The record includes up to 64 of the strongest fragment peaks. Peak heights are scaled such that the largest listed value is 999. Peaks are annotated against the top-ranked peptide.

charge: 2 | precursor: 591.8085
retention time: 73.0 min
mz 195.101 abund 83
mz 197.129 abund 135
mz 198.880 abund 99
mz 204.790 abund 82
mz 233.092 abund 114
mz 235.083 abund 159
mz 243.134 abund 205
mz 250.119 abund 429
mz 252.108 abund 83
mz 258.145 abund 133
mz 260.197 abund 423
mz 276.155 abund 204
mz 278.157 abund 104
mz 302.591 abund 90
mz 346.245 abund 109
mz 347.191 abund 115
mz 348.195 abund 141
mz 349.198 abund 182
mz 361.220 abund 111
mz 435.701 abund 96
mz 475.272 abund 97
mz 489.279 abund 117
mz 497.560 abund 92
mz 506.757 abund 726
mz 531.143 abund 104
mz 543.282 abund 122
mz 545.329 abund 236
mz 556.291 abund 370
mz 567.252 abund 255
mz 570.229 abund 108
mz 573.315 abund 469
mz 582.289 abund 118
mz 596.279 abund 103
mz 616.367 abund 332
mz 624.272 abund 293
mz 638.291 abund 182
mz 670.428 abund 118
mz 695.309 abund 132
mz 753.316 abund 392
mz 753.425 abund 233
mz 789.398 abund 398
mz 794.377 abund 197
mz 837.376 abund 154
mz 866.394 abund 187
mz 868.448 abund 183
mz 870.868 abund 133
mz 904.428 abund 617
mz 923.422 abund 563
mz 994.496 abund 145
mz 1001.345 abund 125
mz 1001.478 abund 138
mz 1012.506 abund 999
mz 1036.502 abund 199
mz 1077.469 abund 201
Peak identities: 260.197: y2 +LK | 545.329: y5 +GVE | 616.367: y6 +A | 753.425: y7 +H | 868.448: y8 +D | 1012.506: y10 +GS | 506.757: y10++ | 556.291: y11++ +V | 567.252: b6 | 638.291: b7 +A | 695.309: b8 +G | 794.377: b9 +V | 923.422: b10 +E | 1036.502: b11 +L | 994.496: y10-H2O | 243.134: int. EL
ID: AVGSDHAGVELK - 99%
Formula: C50H83N15O18 | Theoretical neutral mass: 1181.6041 Da | Cleavages seen: 10 of 11 | Observed mass: 1181.602 Da

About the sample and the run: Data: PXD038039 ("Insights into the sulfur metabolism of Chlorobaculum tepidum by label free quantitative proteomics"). Sample organism: Chlorobaculum tepidum TLS. Label-free proteomics of the green sulfur bacterium Chlorobaculum tepidum at different metabolic states: sulfur production (10 h), start (20 h) and end (40 h) of sulfur consumption after incubation. Whole cell lysates and purified extracellular sulfur globules were analysed. Sample details: material: whole cell lysate; time: 20 hours post incubation. The proteins underwent trypsin digestion. Fragmentation was carried out by HCD.